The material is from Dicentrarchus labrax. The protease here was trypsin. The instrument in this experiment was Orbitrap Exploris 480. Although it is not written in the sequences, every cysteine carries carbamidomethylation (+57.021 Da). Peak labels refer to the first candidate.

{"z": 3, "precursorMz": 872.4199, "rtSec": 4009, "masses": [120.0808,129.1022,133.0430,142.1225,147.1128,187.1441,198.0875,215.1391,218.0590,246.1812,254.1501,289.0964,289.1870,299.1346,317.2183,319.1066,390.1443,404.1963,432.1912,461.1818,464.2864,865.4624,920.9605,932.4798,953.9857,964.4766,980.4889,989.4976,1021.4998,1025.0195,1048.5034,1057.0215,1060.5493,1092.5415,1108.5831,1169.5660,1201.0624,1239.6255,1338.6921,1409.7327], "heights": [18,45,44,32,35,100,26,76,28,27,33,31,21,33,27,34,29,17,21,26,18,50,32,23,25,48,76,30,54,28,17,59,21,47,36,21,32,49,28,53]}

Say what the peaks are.
147.1128 (y(1)) | 246.1812 (y(2)) | 317.2183 (y(3)) | 464.2864 (y(4)) | 865.4624 (y(8)) | 980.4889 (y(9)) | 1108.5831 (y(10)) | 1239.6255 (y(11)) | 1338.6921 (y(12)) | 1409.7327 (y(13)) | 920.9605 (y(17)^2) | 964.4766 (y(18)^2) | 1021.4998 (y(19)^2) | 1057.0215 (y(20)^2) | 1092.5415 (y(21)^2) | 1201.0624 (y(23)^2) | 215.1391 (b(2)) | 432.1912 (b(4)) | 129.1022 (y(1)-18) | 932.4798 (y(18)-64^2) | 989.4976 (y(19)-64^2) | 1025.0195 (y(20)-64^2) | 1048.5034 (y(20)-17^2) | 254.1501 (b(3)-18) | 187.1441 (a(2)) | 404.1963 (a(4)) | 218.0590 (int. GC) | 289.0964 (int. GCA) | 319.1066 (int. TGC) | 390.1443 (int. TGCA) | 120.0808 (Imm-F) | 133.0430 (Imm-C(cam))

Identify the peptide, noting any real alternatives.
* ITGCAANSGM[Oxidation]NIAVMKN[Deamidated]GVNMFAVK, probability 98%

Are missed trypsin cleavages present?
1, after K16.

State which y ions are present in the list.
y1, y2, y3, y4, y8, y9, y10, y11, y12, y13, y17, y18, y19, y20, y21 and y23.